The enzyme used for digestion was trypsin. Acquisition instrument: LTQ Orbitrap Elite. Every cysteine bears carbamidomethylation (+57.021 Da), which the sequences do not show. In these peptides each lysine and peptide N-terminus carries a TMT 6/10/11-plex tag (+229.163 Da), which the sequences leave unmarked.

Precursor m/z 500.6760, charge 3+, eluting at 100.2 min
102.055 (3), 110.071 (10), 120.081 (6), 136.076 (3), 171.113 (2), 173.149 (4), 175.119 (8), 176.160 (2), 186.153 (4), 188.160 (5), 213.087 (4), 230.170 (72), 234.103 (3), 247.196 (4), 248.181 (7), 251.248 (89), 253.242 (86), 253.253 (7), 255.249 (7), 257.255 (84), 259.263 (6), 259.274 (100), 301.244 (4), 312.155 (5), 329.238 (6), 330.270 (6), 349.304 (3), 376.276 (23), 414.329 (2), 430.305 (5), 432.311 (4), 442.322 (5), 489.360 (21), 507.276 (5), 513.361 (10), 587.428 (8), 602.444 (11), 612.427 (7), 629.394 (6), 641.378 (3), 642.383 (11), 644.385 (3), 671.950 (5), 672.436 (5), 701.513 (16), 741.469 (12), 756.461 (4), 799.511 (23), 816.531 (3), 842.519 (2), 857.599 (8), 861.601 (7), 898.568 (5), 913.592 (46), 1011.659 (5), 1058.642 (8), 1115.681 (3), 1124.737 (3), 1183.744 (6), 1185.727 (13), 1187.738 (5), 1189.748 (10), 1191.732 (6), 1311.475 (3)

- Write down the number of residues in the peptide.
  The peptide has 7 residues.

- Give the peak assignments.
  - y1, 376.276
- y2, 489.360
- y3, 602.444
- y4, 701.513
- y5, 816.531
- y6, 913.592
- b1, 587.428
- b3, 799.511
- b4, 898.568
- b5, 1011.659
- b6, 1124.737
- cleaved tag, 230.170

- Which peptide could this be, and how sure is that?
  KPDVLLK (99%)

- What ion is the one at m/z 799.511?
  At m/z 799.511 the ion is b3, which denotes the first 3 residues (KPD), charge 1+.

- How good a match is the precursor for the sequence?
  Calculation gives m/z 500.6758, hence an error of +0.4 ppm.